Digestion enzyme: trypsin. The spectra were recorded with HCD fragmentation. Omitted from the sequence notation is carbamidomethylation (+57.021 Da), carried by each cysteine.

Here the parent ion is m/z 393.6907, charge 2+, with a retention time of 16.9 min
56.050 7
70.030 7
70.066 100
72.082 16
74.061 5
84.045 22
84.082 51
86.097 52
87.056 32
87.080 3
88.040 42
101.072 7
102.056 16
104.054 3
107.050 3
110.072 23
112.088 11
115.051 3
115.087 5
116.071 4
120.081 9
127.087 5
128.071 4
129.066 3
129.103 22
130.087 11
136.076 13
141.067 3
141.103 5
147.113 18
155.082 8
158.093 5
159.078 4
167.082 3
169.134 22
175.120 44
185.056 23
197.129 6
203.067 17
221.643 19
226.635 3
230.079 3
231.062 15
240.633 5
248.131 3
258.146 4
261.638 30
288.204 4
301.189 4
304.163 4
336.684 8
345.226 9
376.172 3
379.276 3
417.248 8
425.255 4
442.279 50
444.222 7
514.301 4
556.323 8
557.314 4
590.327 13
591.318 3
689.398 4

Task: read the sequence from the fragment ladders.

With a charge of 2+, the precursor at m/z 393.6907 amounts to 785.367 Da as a neutral molecule.

y ladder (C-terminus first), start = water + proton (19.018):
y1 175.120: +156.102 = R
y2 288.204: +113.084 = L/I
y3 345.226: +57.022 = G
y4 442.279: +97.053 = P
y5 556.323: +114.044 = N
Whole peptide (MH+) minus the last y ion: 230.05 = perhaps D + D

These steps get as far as [230.05]NPGLR, leaving the gaps open. L stands for leucine or isoleucine, which have the same mass.

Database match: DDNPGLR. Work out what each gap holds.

DD weighs 230.054, for the gap of 230.05.
Calculated mass 785.367 Da; observed 785.367 Da.

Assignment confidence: 0.98
Matched peaks:
  175.120 y1
  288.204 y2
  345.226 y3
  442.279 y4
  221.643 y4++
  556.323 y5
  231.062 b2
  158.093 y1-NH3
  425.255 y4-NH3
  88.040 a1
  203.067 a2
  127.087 int PG-CO
  155.082 int PG
  230.079 int DN
  70.066 Imm-P
  86.097 Imm-L/I
  87.056 Imm-N
  112.088 Imm-R-NH3